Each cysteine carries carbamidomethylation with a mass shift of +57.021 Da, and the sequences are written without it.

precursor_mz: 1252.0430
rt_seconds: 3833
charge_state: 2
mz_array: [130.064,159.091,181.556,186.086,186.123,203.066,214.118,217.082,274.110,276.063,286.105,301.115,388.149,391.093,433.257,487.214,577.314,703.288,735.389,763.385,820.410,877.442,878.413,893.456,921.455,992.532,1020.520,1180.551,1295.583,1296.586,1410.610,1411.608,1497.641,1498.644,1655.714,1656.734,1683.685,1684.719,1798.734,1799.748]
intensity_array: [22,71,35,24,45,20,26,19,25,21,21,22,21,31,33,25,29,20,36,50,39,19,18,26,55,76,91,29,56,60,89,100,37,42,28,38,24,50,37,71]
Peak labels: 1683.69 is y15 | 433.26 is b3 | 577.31 is b5 | 763.39 is b6 | 820.41 is b7 | 921.46 is b8 | 1020.52 is b9 | 1180.55 is b10 | 1295.58 is b11 | 1410.61 is b12 | 1497.64 is b13 | 1798.73 is b15 | 735.39 is a6 | 893.46 is a8 | 992.53 is a9 | 186.09 is int. AN | 186.12 is int. NV-CO | 203.07 is int. DS | 214.12 is int. NV | 217.08 is int. DT | 276.06 is int. CD | 301.12 is int. DAN | 388.15 is int. SDAN | 391.09 is int. CDD | 159.09 is immonium W | 1296.59 is b11 isotope | 1411.61 is b12 isotope | 1498.64 is b13 isotope | 1799.75 is b15 isotope
Leading candidate: LYRGSWGTVCDDSWDTSDANVV
Conf.: high
Close rivals: none
Mods: only the fixed ones; Elemental formula: C107H155N29O39S; Bond coverage: 11 of 21; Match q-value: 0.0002; Protein match: Scavenger receptor cysteine-rich domain-containing protein DMBT1 (DMBT1, Q9UGM3); Species: Homo sapiens; Observed mass: 2502.071 Da; Stretches of unproven order: L1-R3, G4-S5, W14-D15, T16-V22

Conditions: The sample originates from Homo sapiens. Enzyme: none (no digestion step). Precursors were fragmented using HCD; instrument: Orbitrap Eclipse.